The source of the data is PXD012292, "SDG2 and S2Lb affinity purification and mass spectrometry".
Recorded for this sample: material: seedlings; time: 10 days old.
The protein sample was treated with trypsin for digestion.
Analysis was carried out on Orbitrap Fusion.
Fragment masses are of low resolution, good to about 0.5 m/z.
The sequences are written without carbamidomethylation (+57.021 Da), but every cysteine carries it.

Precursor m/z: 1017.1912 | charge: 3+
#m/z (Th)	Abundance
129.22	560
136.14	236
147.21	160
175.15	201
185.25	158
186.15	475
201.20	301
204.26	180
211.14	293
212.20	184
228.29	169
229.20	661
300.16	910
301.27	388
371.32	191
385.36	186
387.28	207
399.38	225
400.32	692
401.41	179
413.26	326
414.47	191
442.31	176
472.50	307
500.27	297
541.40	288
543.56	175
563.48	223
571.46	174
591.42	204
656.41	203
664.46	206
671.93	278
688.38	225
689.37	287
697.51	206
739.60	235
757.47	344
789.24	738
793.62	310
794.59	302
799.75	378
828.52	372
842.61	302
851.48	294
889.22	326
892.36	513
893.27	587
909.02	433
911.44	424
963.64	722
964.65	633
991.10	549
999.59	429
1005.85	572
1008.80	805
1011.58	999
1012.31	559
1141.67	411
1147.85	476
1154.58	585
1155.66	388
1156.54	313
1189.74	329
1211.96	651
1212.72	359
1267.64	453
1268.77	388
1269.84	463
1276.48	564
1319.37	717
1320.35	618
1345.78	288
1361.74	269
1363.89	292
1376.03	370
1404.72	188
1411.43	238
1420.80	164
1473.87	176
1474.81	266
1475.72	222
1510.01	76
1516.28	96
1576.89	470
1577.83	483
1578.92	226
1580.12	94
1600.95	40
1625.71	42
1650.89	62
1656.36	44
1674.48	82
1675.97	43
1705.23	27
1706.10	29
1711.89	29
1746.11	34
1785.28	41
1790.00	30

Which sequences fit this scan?
AEADLKEAIEAFGKPLVLNEGDGAFYGPK
Confidence: 98%

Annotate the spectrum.
precursor-H2O+++ (1011.58), y15++ (789.24), y23++ (1211.96), y11 (1154.58), b19++ (1005.85), y1-H2O (129.22), b17++ (892.36), y15 13C (1577.83), y15 (1576.89), y12 (1267.64), y9 (911.44), b11 (1141.67), y11 13C (1155.66), y12 13C (1268.77), b8 (828.52), b7 (757.47), b16++ (842.61), b2 (201.20), b5 (500.27), b13 (1345.78), Imm-Y (136.14), y7 (739.60), b4 (387.28), y6-H2O or b13-H2O++ (664.46), b14 (1473.87), b11++ (571.46), y1 (147.21), y16 13C (1706.10), y16 (1705.23)

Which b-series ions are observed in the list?
b2, b4, b5, b7, b8, b11, b13, b14, b16, b17 and b19.

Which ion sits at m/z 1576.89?
m/z 1576.89 = y15; the last 15 residues (PLVLNEGDGAFYGPK), charge 1+.

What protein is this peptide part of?
Threonine--tRNA ligase, mitochondrial 1 (THRRS, O04630), residues 509 to 537; it is shared, with other genes numbering 3.